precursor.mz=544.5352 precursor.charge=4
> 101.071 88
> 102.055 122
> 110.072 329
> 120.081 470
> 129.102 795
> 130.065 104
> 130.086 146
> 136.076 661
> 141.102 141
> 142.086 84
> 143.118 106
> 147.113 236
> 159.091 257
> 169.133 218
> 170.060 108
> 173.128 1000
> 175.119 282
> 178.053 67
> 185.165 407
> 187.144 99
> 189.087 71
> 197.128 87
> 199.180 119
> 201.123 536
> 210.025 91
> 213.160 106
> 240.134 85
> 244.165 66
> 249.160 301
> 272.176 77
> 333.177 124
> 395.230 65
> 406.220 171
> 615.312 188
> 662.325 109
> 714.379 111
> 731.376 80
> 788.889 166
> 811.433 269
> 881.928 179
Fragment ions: 101.071 = imm Q; 102.055 = imm E; 129.102 = y1-18; 130.086 = y1-17; 147.113 = y1; 159.091 = imm W; 173.128 = a2; 201.123 = b2; 333.177 = y3; 714.379 = b6; 731.376 = y12^2; 788.889 = y13^2; 881.928 = y14^2
Best hit: SLVIWDNDRLTC(cam)IQKGEK (0.90)
Mods: carbamidomethylation on C12
Theoretical neutral mass: 2174.1154 Da
Intensity explained: 44%
From protein: Retinoid-binding protein 7 (RBP7, Q96R05)

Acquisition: Source species: Homo sapiens. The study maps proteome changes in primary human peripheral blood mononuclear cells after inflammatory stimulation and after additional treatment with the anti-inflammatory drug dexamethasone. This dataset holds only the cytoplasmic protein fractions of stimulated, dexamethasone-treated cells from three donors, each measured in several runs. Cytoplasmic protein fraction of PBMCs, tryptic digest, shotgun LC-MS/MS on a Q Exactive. The sample: material: peripheral blood mononuclear cells; treatment: inflammatory stimulation plus dexamethasone; extract: cytoplasmic proteins. Enzyme: trypsin. Fragmentation type: HCD.